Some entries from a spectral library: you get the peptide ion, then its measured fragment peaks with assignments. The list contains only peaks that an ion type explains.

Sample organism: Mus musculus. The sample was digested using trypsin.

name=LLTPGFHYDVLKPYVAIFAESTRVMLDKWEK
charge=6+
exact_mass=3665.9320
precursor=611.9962
# MZ | rel. int. | assignment
110.0711 | 62 | imm(H)
120.0809 | 1000 | imm(F)
129.1023 | 420 | y1-H2O
130.0862 | 89 | y1-NH3
136.0756 | 191 | imm(Y)
147.1126 | 86 | y1
159.0912 | 114 | imm(W)
171.1123 | 58 | int VA
187.1442 | 119 | int LT-CO
191.1175 | 92 | int FA-CO
199.1803 | 868 | a2
215.1393 | 95 | int LT
219.1122 | 64 | int FA
227.1752 | 398 | b2
233.1281 | 188 | int PY-CO
258.1442 | 72 | y2-H2O
261.1234 | 265 | int PY
276.1554 | 94 | y2
328.2220 | 67 | b3
360.1911 | 192 | int PYV
431.2283 | 176 | int PYVA
439.2089 | 59 | int PGFH
462.2346 | 171 | y3
580.6294 | 64 | y14 3+
590.3279 | 185 | y4
696.8681 | 244 | y11 2+
705.3507 | 62 | y5
717.2937 | 72 | int PGFHYD
752.3838 | 80 | y12-H2O 2+
761.3894 | 422 | y12 2+
787.9037 | 92 | y13-H2O 2+
788.3904 | 60 | y13-NH3 2+
796.9081 | 606 | y13 2+
861.4360 | 92 | y14-H2O 2+
870.4420 | 670 | y14 2+
926.9835 | 150 | y15 2+
932.4620 | 71 | y7-NH3
962.5042 | 178 | y16 2+
1012.0349 | 86 | y17 2+
1142.0957 | 91 | y19 2+
//
Estimated confidence: 99%

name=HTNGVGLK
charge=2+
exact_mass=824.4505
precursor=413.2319
# MZ | rel. int. | assignment
110.0715 | 1000 | imm(H)
129.1023 | 521 | y1-H2O
130.0864 | 297 | y1-NH3
147.1127 | 409 | y1
211.1183 | 48 | a2
239.1138 | 139 | b2
260.1956 | 68 | y2
273.1184 | 28 | int TNG
317.2185 | 100 | y3
404.2275 | 313 | prec-H2O 2+
410.1747 | 54 | b4
473.3066 | 34 | y5
491.2312 | 23 | b5-H2O
509.2455 | 36 | b5
538.2706 | 31 | a6
548.2547 | 107 | b6-H2O
566.2680 | 156 | b6
570.3235 | 22 | y6-NH3
587.3506 | 91 | y6
651.3545 | 56 | a7
661.3406 | 72 | b7-H2O
679.3479 | 44 | b7
688.3988 | 210 | y7
//
Estimated confidence: 99%

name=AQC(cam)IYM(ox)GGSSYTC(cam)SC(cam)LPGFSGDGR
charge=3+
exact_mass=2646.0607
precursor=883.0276
# MZ | rel. int. | assignment
133.0428 | 109 | imm(C(cam))
136.0756 | 124 | imm(Y)
175.1189 | 97 | y1
200.1019 | 69 | b2
232.1401 | 162 | y2
360.1319 | 110 | b3
396.6849 | 237 | y8 2+
473.2185 | 54 | b4
491.2229 | 110 | y5
638.2862 | 56 | y6
695.3116 | 141 | y7
792.3620 | 1000 | y8
905.4449 | 118 | y9
1065.4771 | 64 | y10
1152.5134 | 80 | y11
//
Estimated confidence: 99%

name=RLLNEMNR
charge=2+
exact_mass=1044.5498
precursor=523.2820
# MZ | rel. int. | assignment
102.0552 | 59 | imm(E)
104.0529 | 69 | imm(M)
112.0870 | 112 | imm(R-NH3)
157.1077 | 87 | y1-H2O
158.0921 | 105 | y1-NH3
175.1190 | 403 | y1
216.0969 | 30 | int NE-CO
244.0908 | 27 | int NE
253.1650 | 42 | b2-NH3
270.1937 | 25 | b2
272.1348 | 98 | y2-NH3
383.2757 | 41 | b3
420.2025 | 131 | y3
514.2753 | 74 | prec-H2O 2+
514.7683 | 1000 | prec-NH3 2+
598.3643 | 73 | a5
609.3323 | 62 | b5-NH3
626.3606 | 231 | b5
663.2860 | 57 | y5
729.4067 | 58 | a6
757.4006 | 126 | b6
776.3700 | 153 | y6
843.4515 | 87 | a7
854.4136 | 46 | b7-NH3
871.4430 | 142 | b7
872.4315 | 76 | y7-NH3
889.4552 | 264 | y7
//
Estimated confidence: 99%

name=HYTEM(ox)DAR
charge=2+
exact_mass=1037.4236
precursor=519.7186
# MZ | rel. int. | assignment
102.0555 | 56 | imm(E)
110.0714 | 1000 | imm(H)
136.0751 | 106 | imm(Y)
158.0918 | 74 | y1-NH3
175.1192 | 243 | y1
246.1553 | 623 | y2
273.1346 | 451 | a2
301.1290 | 454 | b2
487.7188 | 169 | prec-CH4SO 2+
674.3080 | 449 | y6-CH4SO
729.2800 | 80 | b6-CH4SO
738.3049 | 216 | y6
793.2733 | 73 | b6
837.3726 | 422 | y7-CH4SO
901.3708 | 171 | y7
//
Estimated confidence: 95%